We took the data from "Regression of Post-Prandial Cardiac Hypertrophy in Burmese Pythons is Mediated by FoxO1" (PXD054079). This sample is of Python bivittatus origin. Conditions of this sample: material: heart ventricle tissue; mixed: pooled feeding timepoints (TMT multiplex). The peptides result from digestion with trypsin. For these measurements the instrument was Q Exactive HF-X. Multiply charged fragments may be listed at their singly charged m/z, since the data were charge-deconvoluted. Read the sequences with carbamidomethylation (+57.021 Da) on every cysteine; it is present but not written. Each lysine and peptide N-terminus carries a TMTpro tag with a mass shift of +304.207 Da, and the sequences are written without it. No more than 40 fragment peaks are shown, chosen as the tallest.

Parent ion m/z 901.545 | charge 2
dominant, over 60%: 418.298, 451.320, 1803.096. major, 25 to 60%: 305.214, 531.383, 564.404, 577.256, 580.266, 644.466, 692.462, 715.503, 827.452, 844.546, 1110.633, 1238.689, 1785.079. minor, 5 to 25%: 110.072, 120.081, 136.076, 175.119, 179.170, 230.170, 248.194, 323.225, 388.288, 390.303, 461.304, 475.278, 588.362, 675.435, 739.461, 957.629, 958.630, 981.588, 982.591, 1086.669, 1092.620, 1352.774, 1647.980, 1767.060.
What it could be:
- ILLAELEQLK + an aluminium ion in place of three protons (+23.958 Da) (site open) | 90%
Protein's organism: Python bivittatus
Explained peaks: 451.32 is y1, 564.40 is y2, 692.46 is y3, 418.30 is b1, 531.38 is b2, 644.47 is b3, 715.50 is b4, 844.55 is b5, 957.63 is b6, 1110.63 is b7, 1238.69 is b8, 675.44 is y3-17, 827.45 is y4-18, 1092.62 is b7-18, 390.30 is a1, 305.21 is whole tag